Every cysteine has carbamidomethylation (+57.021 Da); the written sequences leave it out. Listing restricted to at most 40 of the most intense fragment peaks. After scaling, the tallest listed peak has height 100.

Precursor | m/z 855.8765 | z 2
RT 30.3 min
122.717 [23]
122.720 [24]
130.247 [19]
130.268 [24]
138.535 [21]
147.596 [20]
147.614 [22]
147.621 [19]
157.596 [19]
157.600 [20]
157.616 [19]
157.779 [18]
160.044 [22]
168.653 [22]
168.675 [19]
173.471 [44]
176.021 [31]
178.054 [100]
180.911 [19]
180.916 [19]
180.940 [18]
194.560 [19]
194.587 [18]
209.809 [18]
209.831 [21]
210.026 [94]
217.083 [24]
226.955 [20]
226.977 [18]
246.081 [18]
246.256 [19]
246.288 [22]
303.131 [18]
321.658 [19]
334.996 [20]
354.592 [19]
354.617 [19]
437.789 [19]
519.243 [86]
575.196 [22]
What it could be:
1. DTNDEVSLFGNPTSNT (55%)
2. anything else (45%)
Measured neutral mass: 1709.738 Da
Fragment assignments: [(217.083, "b2"), (303.131, "a3"), (519.243, "y5"), (575.196, "b5")]

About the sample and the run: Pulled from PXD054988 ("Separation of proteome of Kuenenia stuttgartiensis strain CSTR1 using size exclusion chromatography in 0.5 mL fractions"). Sample: Candidatus Kuenenia stuttgartensis. Recorded for this sample: run type: fraction series; strain: CSTR1; material: cell extract; extract: size exclusion fraction F4 (0.5 mL); fraction: F4. Proteins were proteolysed with trypsin. Which instrument and fragmentation? Orbitrap Fusion and HCD.